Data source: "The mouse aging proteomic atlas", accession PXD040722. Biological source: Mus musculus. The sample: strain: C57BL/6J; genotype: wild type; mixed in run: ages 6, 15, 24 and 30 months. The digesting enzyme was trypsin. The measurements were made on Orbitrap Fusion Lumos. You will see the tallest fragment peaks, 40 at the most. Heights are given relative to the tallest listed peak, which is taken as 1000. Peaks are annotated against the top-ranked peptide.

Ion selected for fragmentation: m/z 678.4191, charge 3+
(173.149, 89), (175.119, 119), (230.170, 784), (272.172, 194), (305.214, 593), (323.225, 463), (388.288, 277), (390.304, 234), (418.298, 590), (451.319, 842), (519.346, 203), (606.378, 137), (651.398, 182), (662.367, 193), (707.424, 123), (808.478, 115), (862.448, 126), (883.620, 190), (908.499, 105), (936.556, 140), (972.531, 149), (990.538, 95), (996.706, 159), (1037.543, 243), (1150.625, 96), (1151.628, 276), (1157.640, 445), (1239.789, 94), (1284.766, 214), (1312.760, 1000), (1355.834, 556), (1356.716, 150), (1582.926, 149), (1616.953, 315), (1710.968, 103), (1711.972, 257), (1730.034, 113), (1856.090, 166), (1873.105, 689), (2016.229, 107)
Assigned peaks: 451.319: y1 | 305.214: cleaved tag | 418.298: b1 | 1037.543: b7 | 390.304: a1 | 519.346: b2 | 883.620: y2 | 996.706: y3 | 1582.926: b9 | 606.378: b3 | 707.424: b4 | 808.478: y9++ | 908.499: b6 | 1150.625: b8 | 1239.789: y5
Best candidate: [TMTpro]-LTSTSNELK[TMTpro]K[TMTpro] - 99%
Mods: a TMTpro tag on the N-terminus, a TMTpro tag on K9 and a TMTpro tag on K10
Precursor error: +0.2 ppm
Explained intensity: 35%
Order not fixed by the main ion series: none